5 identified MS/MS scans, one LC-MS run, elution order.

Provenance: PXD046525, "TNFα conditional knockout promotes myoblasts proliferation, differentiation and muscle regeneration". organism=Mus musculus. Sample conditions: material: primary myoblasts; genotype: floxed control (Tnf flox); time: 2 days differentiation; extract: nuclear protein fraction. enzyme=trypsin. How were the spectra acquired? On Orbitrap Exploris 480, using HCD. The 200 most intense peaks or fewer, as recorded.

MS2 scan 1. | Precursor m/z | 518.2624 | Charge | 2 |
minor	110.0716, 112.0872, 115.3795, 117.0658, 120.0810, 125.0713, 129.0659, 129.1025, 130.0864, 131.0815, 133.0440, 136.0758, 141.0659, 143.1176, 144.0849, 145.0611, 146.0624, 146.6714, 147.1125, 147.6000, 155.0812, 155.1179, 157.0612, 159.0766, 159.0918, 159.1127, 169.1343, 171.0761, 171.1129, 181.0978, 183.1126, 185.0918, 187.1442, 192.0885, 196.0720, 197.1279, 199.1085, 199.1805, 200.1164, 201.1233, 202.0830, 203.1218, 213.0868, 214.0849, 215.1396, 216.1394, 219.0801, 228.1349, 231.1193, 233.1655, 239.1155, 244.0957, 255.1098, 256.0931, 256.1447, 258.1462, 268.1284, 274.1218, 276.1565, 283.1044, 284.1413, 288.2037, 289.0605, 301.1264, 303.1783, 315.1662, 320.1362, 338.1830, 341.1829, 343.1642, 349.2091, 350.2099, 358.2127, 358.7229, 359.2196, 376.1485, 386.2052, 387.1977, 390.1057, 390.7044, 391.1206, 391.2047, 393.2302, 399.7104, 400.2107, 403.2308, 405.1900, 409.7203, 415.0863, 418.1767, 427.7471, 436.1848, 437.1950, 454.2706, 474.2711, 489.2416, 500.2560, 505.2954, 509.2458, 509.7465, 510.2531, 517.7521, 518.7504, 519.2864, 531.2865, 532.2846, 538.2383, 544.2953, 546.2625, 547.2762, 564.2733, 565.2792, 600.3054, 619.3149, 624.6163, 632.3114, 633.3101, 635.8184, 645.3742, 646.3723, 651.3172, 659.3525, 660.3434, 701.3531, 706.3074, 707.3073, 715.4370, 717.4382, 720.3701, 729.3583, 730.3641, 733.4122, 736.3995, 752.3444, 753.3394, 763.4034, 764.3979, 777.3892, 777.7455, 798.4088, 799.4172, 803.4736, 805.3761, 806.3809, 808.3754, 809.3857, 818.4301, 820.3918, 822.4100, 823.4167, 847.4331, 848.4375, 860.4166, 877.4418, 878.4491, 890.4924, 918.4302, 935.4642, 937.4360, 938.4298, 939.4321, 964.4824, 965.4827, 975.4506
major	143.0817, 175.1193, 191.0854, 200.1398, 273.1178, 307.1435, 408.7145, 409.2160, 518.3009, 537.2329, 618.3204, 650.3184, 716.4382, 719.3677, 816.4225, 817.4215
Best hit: ASNILTEC(+57.02)K (confidence 99%)
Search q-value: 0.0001
Source protein: Serine/threonine-protein kinase MRCK alpha (Cdc42bpa, Q3UU96)
Residues: 905-913
Peak assignments:
y1-18 129.10
y1-17 130.09
a2 131.08
imm C(cam) 133.04
b2-18 141.07
y1 147.11
b2 159.08
b3-18 255.11
b3-17 256.09
b3 273.12
b3+i 274.12
y2 307.14
SNI internal 315.17
b4 386.21
y3-18 418.18
y3 436.18
y4 537.23
y4+i 538.24
y5-18 632.31
y5-18+i 633.31
y5 650.32
y5+i 651.32
y6 763.40
y7-17 860.42
y7 877.44
y7+i 878.45
y8 964.48
y8+i 965.48
Likely interfering peptide: PDYLGADQR (2+), giving y1 175.12, b2 213.09, y2 303.18, b3 376.15, y4 489.24, y5 546.26, y7 822.41, y8 937.44

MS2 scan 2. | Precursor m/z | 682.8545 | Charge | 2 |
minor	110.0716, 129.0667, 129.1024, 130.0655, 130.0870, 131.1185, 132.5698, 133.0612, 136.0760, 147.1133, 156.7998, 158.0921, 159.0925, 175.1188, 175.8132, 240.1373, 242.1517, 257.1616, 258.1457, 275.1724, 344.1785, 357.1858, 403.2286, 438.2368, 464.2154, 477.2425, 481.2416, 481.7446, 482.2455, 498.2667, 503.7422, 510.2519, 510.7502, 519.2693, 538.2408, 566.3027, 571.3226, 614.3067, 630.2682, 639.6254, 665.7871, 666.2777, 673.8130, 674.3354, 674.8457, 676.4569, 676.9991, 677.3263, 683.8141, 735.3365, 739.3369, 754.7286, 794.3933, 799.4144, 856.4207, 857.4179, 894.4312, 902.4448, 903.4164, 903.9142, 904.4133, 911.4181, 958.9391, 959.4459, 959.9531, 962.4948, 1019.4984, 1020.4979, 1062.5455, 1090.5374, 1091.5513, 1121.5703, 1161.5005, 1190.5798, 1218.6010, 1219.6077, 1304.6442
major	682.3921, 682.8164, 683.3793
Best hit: RAEITPMYGAQK (confidence 99%)
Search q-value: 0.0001
Source protein: Growth hormone-inducible transmembrane protein (Ghitm, Q91VC9)
Residues: 302-313
Peak assignments:
y1-18 129.10
y1-17 130.09
imm Y 136.08
y1 147.11
y2-18 257.16
y2-17 258.15
y2 275.17
b3 357.19
y4 403.23
b9^2 510.25
b9^2+i 510.75
y5 566.30
b5 571.32
parent-17^2 674.34
y7 794.39
b7 799.41
b8 962.49
b9 1019.50
b9+i 1020.50
a10 1062.55
b10 1090.54
y11-18 1190.58
b11 1218.60
b11+i 1219.61

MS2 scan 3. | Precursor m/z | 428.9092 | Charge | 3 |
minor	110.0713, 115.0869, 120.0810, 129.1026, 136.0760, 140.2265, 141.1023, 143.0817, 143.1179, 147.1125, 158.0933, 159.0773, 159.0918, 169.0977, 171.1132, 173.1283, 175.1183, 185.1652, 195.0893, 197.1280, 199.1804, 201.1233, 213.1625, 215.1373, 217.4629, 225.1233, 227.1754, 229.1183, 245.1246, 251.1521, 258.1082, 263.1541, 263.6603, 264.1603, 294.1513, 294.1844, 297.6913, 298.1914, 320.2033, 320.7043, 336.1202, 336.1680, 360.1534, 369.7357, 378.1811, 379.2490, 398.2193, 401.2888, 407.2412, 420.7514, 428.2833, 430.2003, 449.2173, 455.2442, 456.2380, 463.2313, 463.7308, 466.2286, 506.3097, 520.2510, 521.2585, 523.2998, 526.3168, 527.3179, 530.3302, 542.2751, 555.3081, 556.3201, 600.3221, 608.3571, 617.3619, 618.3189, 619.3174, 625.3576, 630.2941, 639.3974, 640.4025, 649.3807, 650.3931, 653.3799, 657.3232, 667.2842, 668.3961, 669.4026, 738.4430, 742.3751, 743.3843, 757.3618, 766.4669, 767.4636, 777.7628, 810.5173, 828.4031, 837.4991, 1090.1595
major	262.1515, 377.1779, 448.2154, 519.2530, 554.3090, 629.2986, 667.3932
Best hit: FLHGVIVAADSR (confidence 99%)
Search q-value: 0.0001
Source protein: Proteasome subunit beta type-5 (Psmb5, O55234)
Residues: 67-78
Peak assignments:
imm H 110.07
AA-28 internal 115.09
imm F 120.08
AA internal 143.08
VA-28 internal 143.12
y1-17 158.09
VA internal 171.11
y1 175.12
HG internal 195.09
y2-17 245.12
LH internal 251.15
AAD internal 258.11
y2 262.15
y2+i 263.15
y2+2i 264.16
y3-17 360.15
y3 377.18
y3+i 378.18
b3 398.22
LHGV internal 407.24
y4 448.22
y4+i 449.22
b4 455.24
y5 519.25
a5 526.32
a5+i 527.32
b5 554.31
b5+i 555.31
y6 618.32
y6+i 619.32
a6 639.40
a6+i 640.40
b6-18 649.38
b6 667.39
b6+i 668.40
b6+2i 669.40
b7 766.47
b7+i 767.46
b8 837.50

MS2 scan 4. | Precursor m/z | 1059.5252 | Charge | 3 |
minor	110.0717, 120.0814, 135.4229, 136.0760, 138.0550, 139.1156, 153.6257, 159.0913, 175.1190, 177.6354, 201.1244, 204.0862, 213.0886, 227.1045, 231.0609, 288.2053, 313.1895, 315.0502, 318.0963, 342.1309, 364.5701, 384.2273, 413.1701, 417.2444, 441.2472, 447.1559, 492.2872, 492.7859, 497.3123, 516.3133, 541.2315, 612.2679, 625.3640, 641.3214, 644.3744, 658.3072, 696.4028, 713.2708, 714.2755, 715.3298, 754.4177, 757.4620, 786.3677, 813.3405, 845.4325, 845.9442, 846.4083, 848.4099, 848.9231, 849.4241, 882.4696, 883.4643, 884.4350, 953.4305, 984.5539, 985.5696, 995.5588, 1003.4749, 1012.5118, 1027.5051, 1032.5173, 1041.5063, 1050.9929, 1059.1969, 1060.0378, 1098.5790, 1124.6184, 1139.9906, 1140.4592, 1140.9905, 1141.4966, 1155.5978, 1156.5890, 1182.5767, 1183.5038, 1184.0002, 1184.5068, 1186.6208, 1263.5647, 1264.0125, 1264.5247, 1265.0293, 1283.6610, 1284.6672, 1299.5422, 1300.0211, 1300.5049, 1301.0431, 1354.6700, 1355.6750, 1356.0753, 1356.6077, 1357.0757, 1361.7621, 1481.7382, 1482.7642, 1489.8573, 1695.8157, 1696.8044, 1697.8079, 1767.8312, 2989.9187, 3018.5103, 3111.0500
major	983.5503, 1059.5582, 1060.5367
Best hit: ALQALQAGELESQAAPDEAQGDPELGAVELR (confidence 90%)
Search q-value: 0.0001
Source protein: Serine/threonine-protein kinase N1 (Pkn1, P70268)
Residues: 187-217
Peak assignments:
y1 175.12
y2 288.21
b3 313.19
PDE internal 342.13
b4 384.23
APDE internal 413.17
y3 417.24
QALQ internal 441.25
y9^2 492.29
y9^2+i 492.79
b5 497.31
y4 516.31
b6 625.36
y6 644.37
b7 696.40
y7 757.46
y16^2 848.41
b9 882.47
y9 983.55
y9+i 984.55
b10 995.56
y10 1098.58
y11 1155.60
y12 1283.66
y12+i 1284.67
y13 1354.67
y13+i 1355.68
b15 1481.74
y16 1695.82

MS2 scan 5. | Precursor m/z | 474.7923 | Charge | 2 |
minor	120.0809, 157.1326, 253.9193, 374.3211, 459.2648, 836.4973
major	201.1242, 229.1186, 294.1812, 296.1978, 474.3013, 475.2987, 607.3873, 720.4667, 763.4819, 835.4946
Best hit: LDILSIFK (confidence 99%)
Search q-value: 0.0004
Peak assignments:
imm F 120.08
a2 201.12
b2 229.12
y2 294.18
y5 607.39
y6 720.47
y7 835.49
y7+i 836.50